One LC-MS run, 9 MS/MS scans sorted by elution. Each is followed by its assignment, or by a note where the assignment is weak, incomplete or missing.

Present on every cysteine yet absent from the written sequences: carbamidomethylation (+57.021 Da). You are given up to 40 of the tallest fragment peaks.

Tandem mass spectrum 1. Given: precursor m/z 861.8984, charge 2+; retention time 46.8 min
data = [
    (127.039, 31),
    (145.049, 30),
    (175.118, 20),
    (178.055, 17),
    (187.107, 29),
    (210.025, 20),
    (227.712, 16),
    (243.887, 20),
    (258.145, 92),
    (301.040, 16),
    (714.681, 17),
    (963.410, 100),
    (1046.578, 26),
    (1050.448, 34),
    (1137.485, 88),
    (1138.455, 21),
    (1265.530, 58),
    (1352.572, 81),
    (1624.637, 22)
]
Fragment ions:
y1 +R 175.118
y9 963.410
y10 +S 1050.448
y11 +S 1137.485
y13 +GA 1265.530
y14 +S 1352.572
b2 +SV 187.107
b3 +A 258.145
Ranking:
  SVALSGASSPSSSSNNDR (probable, 90%)

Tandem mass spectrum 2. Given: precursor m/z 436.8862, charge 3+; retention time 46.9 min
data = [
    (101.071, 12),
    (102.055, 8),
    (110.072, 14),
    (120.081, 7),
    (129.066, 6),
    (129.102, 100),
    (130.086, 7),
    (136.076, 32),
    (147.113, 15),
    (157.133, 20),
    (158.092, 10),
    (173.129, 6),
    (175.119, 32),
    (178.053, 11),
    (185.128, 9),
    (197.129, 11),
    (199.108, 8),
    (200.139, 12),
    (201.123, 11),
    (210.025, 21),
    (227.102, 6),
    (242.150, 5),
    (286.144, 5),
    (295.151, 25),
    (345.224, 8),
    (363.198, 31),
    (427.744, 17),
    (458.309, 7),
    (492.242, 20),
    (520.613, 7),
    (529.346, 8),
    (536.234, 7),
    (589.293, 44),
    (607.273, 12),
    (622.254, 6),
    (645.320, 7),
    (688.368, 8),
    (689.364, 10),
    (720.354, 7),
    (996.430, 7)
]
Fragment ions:
y1 +R 175.119
y3 +ST 363.198
y4 +E 492.242
y5 +P 589.293
y5++ 295.151
y8 +EYD 996.430
b2 +IA 185.128
b6 720.354
y1-NH3 158.092
y5-H2O++ 286.144
a2 157.133
internal PE-CO 199.108
internal AK 200.139
internal PE 227.102
internal KEYD 536.234
Imm-E 102.055
Imm-Y 136.076
Ranking:
  IAKEYDPESTR (secure, 99%)

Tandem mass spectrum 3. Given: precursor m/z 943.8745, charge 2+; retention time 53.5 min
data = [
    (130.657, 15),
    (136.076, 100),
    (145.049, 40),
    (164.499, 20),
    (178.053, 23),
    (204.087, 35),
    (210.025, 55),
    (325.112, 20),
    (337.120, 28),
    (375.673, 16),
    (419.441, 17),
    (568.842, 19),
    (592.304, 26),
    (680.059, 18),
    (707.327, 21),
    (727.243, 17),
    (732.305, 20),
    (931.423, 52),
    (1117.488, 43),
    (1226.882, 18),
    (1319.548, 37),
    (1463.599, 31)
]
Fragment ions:
y5 592.304
y6 +D 707.327
y8 +SH 931.423
y10 +GE 1117.488
y12 +SD 1319.548
y14 +GS 1463.599
y14++ 732.305
b2 +(ac)-MY 337.120
Imm-Y 136.076
Ranking:
  (ac)-MYSGSSDGESHDTSTQR (probable, 90%)

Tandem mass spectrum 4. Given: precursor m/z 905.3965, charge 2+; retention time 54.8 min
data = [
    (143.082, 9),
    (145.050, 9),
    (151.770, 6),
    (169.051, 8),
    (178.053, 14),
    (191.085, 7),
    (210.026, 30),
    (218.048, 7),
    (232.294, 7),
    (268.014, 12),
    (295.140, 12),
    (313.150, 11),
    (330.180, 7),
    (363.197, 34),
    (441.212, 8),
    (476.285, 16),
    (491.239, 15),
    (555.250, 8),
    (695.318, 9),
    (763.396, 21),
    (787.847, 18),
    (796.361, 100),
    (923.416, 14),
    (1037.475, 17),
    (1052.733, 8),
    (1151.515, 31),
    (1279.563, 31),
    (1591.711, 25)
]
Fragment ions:
y3 +TSR 363.197
y4 +I 476.285
y7 +GTE 763.396
y8 +C 923.416
y9 +N 1037.475
y10 +N 1151.515
y11 +Q 1279.563
y14 +PSQ 1591.711
y14++ 796.361
y12-H2O++ 695.318
y14-NH3++ 787.847
a2 191.085
internal PSQ-H2O 295.140
internal PSQ 313.150
internal PSQQ 441.212
internal PSQQN 555.250
Ranking:
  SMPSQQNNCGTEITSR (secure, 99%)

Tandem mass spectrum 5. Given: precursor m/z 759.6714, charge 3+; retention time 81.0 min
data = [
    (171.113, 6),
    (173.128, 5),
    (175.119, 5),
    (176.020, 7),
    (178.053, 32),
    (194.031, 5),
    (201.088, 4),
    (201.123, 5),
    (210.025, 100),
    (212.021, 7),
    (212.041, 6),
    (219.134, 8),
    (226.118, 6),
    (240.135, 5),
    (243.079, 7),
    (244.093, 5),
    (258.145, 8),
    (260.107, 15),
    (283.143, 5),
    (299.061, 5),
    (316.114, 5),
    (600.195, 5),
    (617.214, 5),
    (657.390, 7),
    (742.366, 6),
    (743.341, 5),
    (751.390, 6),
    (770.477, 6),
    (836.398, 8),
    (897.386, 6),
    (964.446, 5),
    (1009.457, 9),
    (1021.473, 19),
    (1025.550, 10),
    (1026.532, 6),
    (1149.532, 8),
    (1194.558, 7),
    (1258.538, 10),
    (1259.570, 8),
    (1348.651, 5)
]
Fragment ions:
y8 897.386
y11 +PYT 1258.538
y18++ 1009.457
b2 +MQ 260.107
b2-NH3 243.079
Ranking:
  MQPDAQGKYPYTGSLDCAM(ox)K (uncertain, 60%)

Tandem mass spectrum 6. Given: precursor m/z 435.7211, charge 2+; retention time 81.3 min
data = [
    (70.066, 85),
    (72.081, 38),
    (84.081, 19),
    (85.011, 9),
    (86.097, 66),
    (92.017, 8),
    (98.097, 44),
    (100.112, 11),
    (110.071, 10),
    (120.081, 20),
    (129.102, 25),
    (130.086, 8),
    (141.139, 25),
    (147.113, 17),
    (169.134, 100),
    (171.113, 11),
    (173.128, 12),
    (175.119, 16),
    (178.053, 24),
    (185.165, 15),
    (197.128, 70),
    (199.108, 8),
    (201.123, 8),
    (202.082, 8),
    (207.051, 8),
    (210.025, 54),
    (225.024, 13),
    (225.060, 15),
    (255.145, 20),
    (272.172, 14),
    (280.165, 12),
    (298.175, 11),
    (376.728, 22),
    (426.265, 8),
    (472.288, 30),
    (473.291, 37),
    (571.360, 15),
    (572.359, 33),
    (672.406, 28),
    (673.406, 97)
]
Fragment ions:
y1 +K 147.113
b2 +SN 202.082
y1-H2O 129.102
y1-NH3 130.086
Imm-V 72.081
Imm-K-NH3 84.081
Imm-F 120.081
Ranking:
  SNFFEVK (probable, 90%)

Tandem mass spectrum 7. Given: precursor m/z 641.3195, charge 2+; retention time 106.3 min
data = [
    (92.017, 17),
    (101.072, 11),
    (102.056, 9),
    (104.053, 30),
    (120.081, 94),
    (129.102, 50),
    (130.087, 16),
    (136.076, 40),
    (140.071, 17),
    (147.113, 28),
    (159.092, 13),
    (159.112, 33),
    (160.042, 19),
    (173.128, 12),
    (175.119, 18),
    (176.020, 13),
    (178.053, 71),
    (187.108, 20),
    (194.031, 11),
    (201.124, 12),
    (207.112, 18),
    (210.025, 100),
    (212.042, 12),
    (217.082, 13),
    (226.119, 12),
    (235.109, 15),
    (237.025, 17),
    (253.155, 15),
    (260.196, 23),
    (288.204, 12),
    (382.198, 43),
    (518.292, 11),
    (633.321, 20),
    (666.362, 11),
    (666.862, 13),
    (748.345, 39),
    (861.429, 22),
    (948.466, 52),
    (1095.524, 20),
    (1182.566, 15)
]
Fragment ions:
y1 +R 175.119
y2 +I 288.204
y4 +TE 518.292
y5 +D 633.321
y6 +D 748.345
y7 +L 861.429
y8 +S 948.466
y9 +F 1095.524
y10 +S 1182.566
b2 +VS 187.108
a2 159.112
Imm-E 102.056
Imm-F 120.081
Ranking:
  VSFSLDDTEIR (secure, 99%)

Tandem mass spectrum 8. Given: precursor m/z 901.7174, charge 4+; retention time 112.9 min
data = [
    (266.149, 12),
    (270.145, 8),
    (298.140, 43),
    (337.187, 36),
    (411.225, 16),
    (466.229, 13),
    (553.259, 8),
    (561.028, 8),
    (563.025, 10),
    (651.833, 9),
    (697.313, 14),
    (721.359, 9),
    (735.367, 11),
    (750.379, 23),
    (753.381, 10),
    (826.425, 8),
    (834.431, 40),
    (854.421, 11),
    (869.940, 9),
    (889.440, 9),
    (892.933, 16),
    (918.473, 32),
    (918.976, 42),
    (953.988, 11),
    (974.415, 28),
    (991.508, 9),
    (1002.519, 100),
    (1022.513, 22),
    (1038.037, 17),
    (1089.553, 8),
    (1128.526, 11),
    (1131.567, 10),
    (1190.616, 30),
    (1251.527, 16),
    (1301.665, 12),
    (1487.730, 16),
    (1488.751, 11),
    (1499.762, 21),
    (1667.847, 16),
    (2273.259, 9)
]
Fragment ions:
y12 1301.665
y14 +PT 1499.762
y14++ 750.379
y16 +PA 1667.847
y16++ 834.431
y17++ +A 869.940
y18++ +P 918.473
y19++ +A 953.988
y20++ +P 1002.519
b8 753.381
b9 +T 854.421
b11 +PA 1022.513
b13 +PA 1190.616
b16 +PAE 1487.730
b8-H2O 735.367
a9 826.425
internal PAP 266.149
internal TPA 270.145
internal PAE 298.140
internal PAPA 337.187
internal PAEI 411.225
internal PAPAE 466.229
internal PAPADT 553.259
y18++ isotope 918.976
Ranking:
  VTTPAPADTPAPAPAEIPAPAPAPTPADVTKDVAEEK (probable, 90%)

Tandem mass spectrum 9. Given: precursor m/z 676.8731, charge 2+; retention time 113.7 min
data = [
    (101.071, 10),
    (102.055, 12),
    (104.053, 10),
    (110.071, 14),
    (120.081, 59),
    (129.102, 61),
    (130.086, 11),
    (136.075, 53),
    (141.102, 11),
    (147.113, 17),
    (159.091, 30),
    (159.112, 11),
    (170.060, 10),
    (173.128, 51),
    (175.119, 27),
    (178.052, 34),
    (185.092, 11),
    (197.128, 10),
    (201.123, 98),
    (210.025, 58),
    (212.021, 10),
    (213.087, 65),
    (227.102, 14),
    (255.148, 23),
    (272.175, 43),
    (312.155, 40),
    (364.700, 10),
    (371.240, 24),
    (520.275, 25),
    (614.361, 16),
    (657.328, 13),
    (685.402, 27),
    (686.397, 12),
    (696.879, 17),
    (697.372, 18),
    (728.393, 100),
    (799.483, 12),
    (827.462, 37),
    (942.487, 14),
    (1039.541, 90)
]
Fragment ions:
y1 +R 175.119
y6 728.393
y6++ 364.700
y7 +V 827.462
y8 +D 942.487
y9 +P 1039.541
y9++ 520.275
b2 +SL 201.123
a2 173.128
internal PDV 312.155
Imm-E 102.055
Ranking:
  SLLPDVPVEVER (secure, 99%)

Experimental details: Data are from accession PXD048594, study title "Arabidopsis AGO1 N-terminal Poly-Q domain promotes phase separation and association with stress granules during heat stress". The sample under study is from Arabidopsis thaliana. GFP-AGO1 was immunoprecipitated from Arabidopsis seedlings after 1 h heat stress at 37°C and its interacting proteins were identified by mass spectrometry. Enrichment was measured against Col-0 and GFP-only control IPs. Recorded for this sample: material: seedlings, GFP immunoprecipitate. The proteins underwent trypsin digestion. Analysis was carried out on Q Exactive Plus.